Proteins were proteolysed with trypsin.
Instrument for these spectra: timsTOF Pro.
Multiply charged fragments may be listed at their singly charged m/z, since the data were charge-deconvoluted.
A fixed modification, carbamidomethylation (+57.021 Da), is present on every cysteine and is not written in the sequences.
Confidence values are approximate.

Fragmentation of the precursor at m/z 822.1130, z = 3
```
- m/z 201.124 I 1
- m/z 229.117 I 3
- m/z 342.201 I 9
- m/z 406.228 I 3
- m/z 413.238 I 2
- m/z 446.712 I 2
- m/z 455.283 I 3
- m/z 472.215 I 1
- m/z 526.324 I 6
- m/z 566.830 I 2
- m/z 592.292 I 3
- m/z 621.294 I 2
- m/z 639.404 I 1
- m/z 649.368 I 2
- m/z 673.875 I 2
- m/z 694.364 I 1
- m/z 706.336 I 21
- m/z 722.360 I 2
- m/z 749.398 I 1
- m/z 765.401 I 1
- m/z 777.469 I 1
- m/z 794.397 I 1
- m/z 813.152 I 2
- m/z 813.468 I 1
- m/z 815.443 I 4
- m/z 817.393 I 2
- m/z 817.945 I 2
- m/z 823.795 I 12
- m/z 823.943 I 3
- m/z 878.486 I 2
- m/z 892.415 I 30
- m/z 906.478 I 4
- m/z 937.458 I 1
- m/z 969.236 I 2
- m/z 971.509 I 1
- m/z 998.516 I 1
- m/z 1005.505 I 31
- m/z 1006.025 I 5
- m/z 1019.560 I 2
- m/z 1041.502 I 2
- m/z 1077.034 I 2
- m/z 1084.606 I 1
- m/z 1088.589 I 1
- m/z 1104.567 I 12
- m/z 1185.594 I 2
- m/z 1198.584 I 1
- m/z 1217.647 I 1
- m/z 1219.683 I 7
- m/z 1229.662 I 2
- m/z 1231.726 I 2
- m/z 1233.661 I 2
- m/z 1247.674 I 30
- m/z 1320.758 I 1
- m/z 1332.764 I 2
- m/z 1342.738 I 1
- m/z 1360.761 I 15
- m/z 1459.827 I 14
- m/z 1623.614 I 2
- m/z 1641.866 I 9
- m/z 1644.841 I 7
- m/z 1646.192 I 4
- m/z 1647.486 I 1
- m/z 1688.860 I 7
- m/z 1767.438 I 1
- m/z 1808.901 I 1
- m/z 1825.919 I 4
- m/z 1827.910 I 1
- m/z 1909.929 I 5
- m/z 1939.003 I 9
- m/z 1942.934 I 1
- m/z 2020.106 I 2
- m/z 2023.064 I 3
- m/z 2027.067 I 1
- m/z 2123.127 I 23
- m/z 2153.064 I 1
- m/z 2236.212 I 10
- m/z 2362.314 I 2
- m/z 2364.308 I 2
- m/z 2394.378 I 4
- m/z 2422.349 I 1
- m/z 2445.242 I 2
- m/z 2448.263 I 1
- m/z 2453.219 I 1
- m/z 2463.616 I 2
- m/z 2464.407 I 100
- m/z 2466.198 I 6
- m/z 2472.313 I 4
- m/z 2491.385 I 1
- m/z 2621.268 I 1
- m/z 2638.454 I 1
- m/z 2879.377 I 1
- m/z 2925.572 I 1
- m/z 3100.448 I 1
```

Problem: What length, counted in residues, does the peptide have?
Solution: The peptide is 22 residues long.

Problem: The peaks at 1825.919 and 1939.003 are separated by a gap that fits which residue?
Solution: The gap amounts to 113.084; the matching residue is leucine or isoleucine (L/I) at residue mass 113.084.

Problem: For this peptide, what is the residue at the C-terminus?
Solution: Lysine, symbol K.

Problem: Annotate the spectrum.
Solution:
a2: 201.124
b2: 229.117
b3: 342.201
y4: 406.228
y8²⁺: 446.712
b4: 455.283
int(PPNY): 472.215
b5: 526.324
y6: 592.292
b6: 639.404
y7: 706.336
y8: 892.415
y9: 1005.505
b10: 1084.606
y10: 1104.567
y11: 1217.647
a11: 1219.683
b11-H2O: 1229.662
b11: 1247.674
a12: 1332.764
b12-H2O: 1342.738
b12: 1360.761
b13: 1459.827
y15: 1688.860
y16-NH3: 1808.901
y16: 1825.919
y17: 1939.003
y19: 2123.127
y20: 2236.212

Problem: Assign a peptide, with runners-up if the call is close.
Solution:
1. DLLLAIHPPNYIVLWNADTGTK [0.99]